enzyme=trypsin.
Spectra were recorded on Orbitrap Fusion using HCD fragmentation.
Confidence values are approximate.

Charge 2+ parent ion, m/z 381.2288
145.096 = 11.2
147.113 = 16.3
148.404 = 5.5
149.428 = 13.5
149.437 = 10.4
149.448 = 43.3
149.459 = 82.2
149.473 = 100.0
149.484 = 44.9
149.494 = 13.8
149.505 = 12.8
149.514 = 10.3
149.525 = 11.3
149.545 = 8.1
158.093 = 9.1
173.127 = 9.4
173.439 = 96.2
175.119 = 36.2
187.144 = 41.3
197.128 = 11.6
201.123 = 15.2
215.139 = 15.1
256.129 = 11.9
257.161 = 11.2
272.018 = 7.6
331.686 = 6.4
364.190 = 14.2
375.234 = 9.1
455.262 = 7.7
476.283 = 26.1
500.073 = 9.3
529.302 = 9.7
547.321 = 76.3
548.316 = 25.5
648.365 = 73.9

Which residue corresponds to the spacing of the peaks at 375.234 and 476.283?
With a residue mass of 101.048, threonine (T) matches the gap of 101.049.

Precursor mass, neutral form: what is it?
Applying (m/z − 1.00728) × 2 yields 760.443 Da.

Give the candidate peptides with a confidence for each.
#1 ITATTVR - almost certain, 99%

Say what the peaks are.
y1-NH3+	158.093
y1+	175.119
a2+	187.144
b2-H2O+	197.128
b2+	215.139
y2-NH3+	257.161
y3+	375.234
y4+	476.283
y5-H2O+	529.302
y5+	547.321
y6+	648.365

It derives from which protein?
Aspartate-semialdehyde dehydrogenase (asd, Q17ZW9), residues 225 to 231.

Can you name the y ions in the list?
y1, y3, y4, y5 and y6.

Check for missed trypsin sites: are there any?
There are none.

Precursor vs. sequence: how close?
With a calculated m/z of 381.2294, the error comes to -1.6 ppm.